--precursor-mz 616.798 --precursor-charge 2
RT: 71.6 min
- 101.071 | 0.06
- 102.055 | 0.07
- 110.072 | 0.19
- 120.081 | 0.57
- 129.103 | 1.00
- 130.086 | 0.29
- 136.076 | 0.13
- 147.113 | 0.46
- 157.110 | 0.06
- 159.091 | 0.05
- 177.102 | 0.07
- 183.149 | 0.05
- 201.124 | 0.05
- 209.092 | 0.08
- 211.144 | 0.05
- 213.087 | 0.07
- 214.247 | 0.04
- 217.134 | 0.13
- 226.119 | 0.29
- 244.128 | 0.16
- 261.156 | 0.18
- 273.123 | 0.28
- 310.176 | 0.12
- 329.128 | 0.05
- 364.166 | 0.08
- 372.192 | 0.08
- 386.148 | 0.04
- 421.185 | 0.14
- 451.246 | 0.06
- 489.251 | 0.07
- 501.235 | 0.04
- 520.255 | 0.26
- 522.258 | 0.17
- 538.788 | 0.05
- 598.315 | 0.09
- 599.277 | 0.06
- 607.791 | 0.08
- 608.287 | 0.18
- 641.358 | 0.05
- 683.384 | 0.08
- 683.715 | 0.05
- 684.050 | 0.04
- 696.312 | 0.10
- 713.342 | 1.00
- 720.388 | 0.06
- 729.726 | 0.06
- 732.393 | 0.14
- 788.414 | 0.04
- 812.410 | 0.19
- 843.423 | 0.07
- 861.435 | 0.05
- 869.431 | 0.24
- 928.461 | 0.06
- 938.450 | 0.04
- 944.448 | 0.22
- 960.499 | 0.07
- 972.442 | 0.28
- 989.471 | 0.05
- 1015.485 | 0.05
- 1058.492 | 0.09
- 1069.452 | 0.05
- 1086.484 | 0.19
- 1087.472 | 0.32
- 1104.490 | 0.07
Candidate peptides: {"RFFFDVGCNK": 0.99}
Mods: none; Molecular formula: C57H81N15O14S; Theoretical neutral mass: 1231.5808 Da; Matched intensity: 62%; Protein: Transcriptional regulator protein Pur-beta (Purb, O35295); Organism: Mus musculus; Observed mass: 1231.581 Da
Fragment matches: 120.081 is F immonium | 129.103 is y1-18 | 130.086 is y1-17 | 147.113 is y1 | 244.128 is y2-17 | 261.156 is y2 | 364.166 is y3 | 421.185 is y4 | 451.246 is b3 | 520.255 is y5 | 598.315 is b4 | 607.791 is prec-18^2 | 608.287 is prec-17^2 | 696.312 is b5-17 | 713.342 is b5 | 812.410 is b6 | 869.431 is b7 | 944.448 is a8 | 972.442 is b8 | 1058.492 is a9 | 1069.452 is b9-17 | 1086.484 is b9

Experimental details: The biological material was derived from Mus musculus. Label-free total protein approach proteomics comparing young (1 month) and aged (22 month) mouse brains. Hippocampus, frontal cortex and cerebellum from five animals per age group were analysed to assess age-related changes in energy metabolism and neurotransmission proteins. Experimental condition: strain: C57BL/10J; extract: SDS lysate, MED FASP LysC and trypsin digest. The sample was digested using trypsin. Instrument: Q Exactive HF; fragmentation: HCD.